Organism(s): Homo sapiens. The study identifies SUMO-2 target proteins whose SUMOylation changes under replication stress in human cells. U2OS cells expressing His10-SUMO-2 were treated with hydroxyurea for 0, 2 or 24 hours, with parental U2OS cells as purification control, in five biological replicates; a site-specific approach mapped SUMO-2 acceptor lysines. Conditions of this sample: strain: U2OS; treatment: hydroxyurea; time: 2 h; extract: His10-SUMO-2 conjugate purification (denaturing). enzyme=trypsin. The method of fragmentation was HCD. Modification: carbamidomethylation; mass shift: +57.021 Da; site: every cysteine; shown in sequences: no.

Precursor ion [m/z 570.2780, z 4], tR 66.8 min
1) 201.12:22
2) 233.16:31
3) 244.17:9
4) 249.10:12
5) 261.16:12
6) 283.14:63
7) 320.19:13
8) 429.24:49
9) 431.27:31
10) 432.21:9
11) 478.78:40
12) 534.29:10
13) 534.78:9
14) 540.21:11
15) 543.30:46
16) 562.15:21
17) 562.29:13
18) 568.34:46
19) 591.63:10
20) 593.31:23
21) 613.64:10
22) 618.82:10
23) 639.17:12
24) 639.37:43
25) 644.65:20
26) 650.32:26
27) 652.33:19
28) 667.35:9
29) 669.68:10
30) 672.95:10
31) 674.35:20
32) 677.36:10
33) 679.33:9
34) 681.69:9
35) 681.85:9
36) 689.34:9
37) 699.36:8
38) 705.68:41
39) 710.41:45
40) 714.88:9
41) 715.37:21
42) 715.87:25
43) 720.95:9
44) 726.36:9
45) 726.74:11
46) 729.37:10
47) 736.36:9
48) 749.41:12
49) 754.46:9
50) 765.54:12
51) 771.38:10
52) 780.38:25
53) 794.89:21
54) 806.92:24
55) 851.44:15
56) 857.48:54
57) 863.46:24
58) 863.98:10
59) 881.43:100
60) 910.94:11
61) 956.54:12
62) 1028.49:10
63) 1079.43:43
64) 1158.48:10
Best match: YFQHLCDDLEVFAAHAGRK as its M+1 isotope
Match confidence: highly likely
PTMs: only the fixed ones; Matched intensity: 47%; Bonds covered: 11 of 18; Organism: Homo sapiens; Precursor neutral mass: 2277.083 Da (M+1 peak)
Peak annotations: a2 at 283.14 | y8 at 857.48 | y8^2 at 429.24 | y10^2 at 543.30 | y5 at 568.34 | y7 at 710.41 | b8 at 1079.43 | y6 at 639.37 | y9^2 at 478.78 | y4 at 431.27 | y13^2 M+2 at 715.87 | y14^2 at 794.89 | y13^2 M+1 at 715.37 | y6^2 at 320.19 | y9 at 956.54 | b8^2 at 540.21 | y16-18^2 at 910.94 | y16^3 at 613.64 | y10-18^2 at 534.29 | b5 at 689.34 | y13^2 at 714.88 | y10-17^2 at 534.78